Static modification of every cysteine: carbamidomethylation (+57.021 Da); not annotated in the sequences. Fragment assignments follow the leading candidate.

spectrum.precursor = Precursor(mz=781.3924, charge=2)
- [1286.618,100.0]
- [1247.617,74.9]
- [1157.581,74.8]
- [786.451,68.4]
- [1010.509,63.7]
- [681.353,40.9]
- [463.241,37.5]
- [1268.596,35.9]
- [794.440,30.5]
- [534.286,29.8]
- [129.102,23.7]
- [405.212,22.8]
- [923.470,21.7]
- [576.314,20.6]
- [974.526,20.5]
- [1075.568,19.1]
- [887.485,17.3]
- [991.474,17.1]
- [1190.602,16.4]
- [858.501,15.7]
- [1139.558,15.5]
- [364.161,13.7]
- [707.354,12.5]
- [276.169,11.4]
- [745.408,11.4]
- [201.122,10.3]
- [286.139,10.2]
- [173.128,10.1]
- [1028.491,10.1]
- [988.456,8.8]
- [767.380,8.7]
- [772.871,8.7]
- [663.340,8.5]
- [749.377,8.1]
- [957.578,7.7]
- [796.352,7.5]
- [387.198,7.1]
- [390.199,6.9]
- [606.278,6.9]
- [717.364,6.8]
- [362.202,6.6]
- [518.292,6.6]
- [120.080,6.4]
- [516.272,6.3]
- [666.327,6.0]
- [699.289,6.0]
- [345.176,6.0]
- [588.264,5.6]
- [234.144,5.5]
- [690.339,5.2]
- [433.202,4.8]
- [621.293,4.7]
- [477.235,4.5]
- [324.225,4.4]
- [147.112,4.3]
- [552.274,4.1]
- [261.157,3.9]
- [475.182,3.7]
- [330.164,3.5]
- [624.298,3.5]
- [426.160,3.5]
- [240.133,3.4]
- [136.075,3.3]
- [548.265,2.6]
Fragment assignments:
* 147.112 = y1+ +K
* 234.144 = y2+ +S
* 362.202 = y3+ +Q
* 534.286 = y5+ +AT
* 681.353 = y6+ +F
* 794.440 = y7+ +L
* 923.470 = y8+ +E
* 1010.509 = y9+ +S
* 1157.581 = y10+ +F
* 1286.618 = y11+ +E
* 276.169 = b2+ +FK
* 405.212 = b3+ +E
* 552.274 = b4+ +F
* 129.102 = y1-H2O+
* 345.176 = y3-NH3+
* 516.272 = y5-H2O+
* 663.340 = y6-H2O+
* 1139.558 = y10-H2O+
* 387.198 = b3-H2O+
* 261.157 = LF internal
* 330.164 = SEL internal
* 390.199 = ELF internal
* 477.235 = FSEL internal
* 120.080 = imm F
Plausible peptides: {"FKEFSELFATQSK": "very high"}
Calculated mass: 1560.7824 Da | Precursor mass error: -7.8 ppm | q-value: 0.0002 | Protein match: Enoyl reductase (ER) domain-containing protein (PPAR00522_LOCUS9525, A0A7S0UZI6) | Stretches of unproven order: F1-K2, A9-T10

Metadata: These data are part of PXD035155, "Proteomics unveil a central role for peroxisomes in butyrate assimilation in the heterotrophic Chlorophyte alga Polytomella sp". The sample is from Polytomella sp. SAG 198.80. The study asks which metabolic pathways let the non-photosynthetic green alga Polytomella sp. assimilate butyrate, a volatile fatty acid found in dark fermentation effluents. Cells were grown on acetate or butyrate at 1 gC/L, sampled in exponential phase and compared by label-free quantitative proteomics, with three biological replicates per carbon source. Total cell proteins stacked in 12% SDS-PAGE, in-gel trypsin digestion; nanoLC-MS/MS on Ultimate 3000 RSLCnano with C18 column (80 min gradient) and Q Exactive HF; label-free MS1 quantification. Sample details: strain: SAG 198.80; material: cells; medium: HAP medium with acetate (1 gC/L); time: exponential growth phase. The peptides come from proteins digested with trypsin. Run on Q Exactive HF.